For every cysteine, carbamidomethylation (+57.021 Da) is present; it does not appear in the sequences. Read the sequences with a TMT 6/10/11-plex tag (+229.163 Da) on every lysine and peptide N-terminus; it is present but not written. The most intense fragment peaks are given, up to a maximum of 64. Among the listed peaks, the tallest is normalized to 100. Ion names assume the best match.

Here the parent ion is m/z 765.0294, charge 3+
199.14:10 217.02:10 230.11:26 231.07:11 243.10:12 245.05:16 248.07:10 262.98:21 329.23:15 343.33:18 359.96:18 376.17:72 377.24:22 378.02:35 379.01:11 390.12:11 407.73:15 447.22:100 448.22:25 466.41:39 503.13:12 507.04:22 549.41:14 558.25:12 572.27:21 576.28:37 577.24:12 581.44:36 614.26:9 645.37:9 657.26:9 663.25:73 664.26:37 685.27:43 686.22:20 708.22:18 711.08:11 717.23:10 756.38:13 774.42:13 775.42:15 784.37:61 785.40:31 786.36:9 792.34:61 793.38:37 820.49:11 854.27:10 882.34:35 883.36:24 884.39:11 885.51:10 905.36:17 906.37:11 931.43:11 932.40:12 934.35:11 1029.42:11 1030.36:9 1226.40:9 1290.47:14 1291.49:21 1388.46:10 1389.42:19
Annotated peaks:
376.17	y1
377.24	y1 isotope
390.12	b1
447.22	y2
448.22	y2 isotope
503.13	b2
558.25	y3-H2O
572.27	b3-H3PO4
576.28	y3
577.24	y3 isotope
581.44	b8-H3PO4²⁺
663.25	y4
664.26	y4 isotope
685.27	b4-H3PO4
686.22	b4-H3PO4 isotope
774.42	y5-H2O
784.37	b5-H3PO4
785.40	b5-H3PO4 isotope
792.34	y5
793.38	y5 isotope
882.34	b5
883.36	b5 isotope
905.36	y6
906.37	y6 isotope
931.43	b6-H3PO4
1029.42	b6
1030.36	b6 isotope
1290.47	b9-H3PO4
1388.46	b9
Potential peptides:
- CLS(ph)LVM(ox)DDEIESEAK (confidence 0.99)
Elemental formula: C87[13C]8H160N19[15N]2O37PS2; Calculated mass: 2292.0672 Da; Explained intensity: 63%; Bonds covered: 10 of 14; Species: Homo sapiens; Observed mass: 2292.066 Da; Order not fixed by the main ion series: S3-V5, D7-E9

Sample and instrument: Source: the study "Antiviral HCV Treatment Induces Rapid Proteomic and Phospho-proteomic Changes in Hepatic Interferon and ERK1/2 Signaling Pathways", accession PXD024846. The sample derives from Homo sapiens. Lysates reduced, alkylated, methanol/chloroform precipitated, LysC/trypsin digested, TMT10plex labelled, pooled; Fe-NTA phosphopeptide enrichment; nanoLC C18 Orbitrap, SPS-MS3 (HCD) and a second HCD-MS2 ion-trap analysis. Conditions of this sample: material: liver biopsy; clinical group: chronic hepatitis C virus infection; treatment: before and after direct-acting antiviral therapy mixed in TMT plex. The measurements were made on Orbitrap Fusion. The fragment scans are low resolution (about ±0.5 m/z).